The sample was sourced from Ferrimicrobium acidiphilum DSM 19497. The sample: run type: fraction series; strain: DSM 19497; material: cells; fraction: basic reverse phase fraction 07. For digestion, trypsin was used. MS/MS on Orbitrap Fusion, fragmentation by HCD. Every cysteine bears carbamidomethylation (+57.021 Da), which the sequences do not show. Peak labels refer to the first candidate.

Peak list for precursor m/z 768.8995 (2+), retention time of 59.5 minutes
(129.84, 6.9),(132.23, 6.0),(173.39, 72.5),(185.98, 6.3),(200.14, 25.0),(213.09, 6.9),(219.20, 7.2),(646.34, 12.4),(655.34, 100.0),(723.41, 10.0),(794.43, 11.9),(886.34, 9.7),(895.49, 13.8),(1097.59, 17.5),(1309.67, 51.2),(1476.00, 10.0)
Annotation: nothing assigned
Rank 1: none found
Neutral mass: 1535.784 Da